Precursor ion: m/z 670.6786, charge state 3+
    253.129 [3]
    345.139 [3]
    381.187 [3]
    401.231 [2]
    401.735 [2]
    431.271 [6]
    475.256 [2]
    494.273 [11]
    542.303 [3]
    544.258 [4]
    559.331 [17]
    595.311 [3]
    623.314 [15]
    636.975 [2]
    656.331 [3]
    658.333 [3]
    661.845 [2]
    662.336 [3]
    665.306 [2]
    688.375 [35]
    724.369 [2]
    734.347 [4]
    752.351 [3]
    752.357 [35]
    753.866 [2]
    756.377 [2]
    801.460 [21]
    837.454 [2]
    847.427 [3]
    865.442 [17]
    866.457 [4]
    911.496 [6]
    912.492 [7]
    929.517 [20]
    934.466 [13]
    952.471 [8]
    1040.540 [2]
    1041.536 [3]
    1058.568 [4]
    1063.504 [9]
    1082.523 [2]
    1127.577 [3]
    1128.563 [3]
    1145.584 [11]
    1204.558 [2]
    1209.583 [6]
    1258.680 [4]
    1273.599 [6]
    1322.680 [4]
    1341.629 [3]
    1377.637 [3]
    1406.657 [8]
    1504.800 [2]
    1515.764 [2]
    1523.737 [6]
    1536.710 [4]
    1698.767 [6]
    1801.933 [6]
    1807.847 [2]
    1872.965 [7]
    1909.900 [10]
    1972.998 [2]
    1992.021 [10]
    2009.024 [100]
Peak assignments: y3 +AK(cam)R 431.271, y4 +Q 559.331, y5 +E 688.375, y6 +L 801.460, y6²⁺ 401.231, y7 +Q 929.517, y8 +E 1058.568, y9 +S 1145.584, y10 +L 1258.680, y15 1801.933, y16 +A 1872.965, b4 381.187, b5 +L 494.273, b6 +E 623.314, b7 +E 752.357, b8 +L 865.442, b9 +S 952.471, b11 +EQ 1209.583, b12 +L 1322.680, y4-NH3 542.303, y7-H2O 911.496, y7-NH3 912.492, y8-H2O 1040.540, y8-NH3 1041.536, y9-H2O 1127.577, y9-NH3 1128.563, b7-H2O 734.347, b8-H2O 847.427, b9-H2O 934.466, b10-H2O 1063.504, int(SEQ) 345.139, y6²⁺ isotope 401.735
Best match: HATALEELSEQLEQAK(cam)R
Estimated confidence: moderate, 70%
Precursor neutral mass: 2009.014 Da

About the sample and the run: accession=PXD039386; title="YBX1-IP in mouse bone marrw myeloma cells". Sample species: Mus musculus. Recorded for this sample: material: bone marrow myeloma cells; treatment: immunoprecipitation with anti-YBX1 antibody; extract: YBX1 immunoprecipitate, in-gel trypsin digest. The proteins were cleaved with trypsin. Setup: Q Exactive HF, CID.